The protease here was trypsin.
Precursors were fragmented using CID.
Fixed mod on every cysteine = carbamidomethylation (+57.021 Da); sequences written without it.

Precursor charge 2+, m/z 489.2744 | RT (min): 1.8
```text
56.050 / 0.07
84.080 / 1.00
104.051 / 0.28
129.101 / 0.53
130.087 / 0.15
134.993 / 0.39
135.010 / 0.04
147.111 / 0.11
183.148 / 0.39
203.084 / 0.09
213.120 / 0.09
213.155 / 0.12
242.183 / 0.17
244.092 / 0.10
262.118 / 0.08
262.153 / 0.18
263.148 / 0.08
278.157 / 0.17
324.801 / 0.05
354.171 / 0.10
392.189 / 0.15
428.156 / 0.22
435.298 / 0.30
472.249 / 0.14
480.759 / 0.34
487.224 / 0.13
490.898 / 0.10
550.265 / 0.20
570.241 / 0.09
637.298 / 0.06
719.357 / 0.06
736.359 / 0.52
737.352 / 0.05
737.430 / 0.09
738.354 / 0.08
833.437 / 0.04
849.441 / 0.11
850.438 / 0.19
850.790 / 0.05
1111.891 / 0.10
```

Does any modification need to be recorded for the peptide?
No reportable modification.

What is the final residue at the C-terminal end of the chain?
Lysine, symbol K.

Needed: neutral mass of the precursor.
First m/z − 1.00728, then × 2: 976.534 Da.

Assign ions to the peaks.
84.080	imm K-NH3
104.051	imm M
129.101	y1-H2O
130.087	y1-NH3
147.111	y1
242.183	b2
278.157	y2
392.189	y4
480.759	prec-NH3(2+)
550.265	y6
637.298	y7
736.359	y8
849.441	y9

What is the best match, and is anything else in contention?
KIVSSAGGMK
Confidence: 0.99
Alternatives: none close

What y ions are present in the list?
y1, y2, y4, y6, y7, y8 and y9.

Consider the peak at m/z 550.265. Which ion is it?
The peak at m/z 550.265 belongs to y6, i.e. the last 6 residues (SAGGMK), charge 1+.

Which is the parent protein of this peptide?
Lysozyme B (LYZB, A0A077SA08), residues 115 to 124.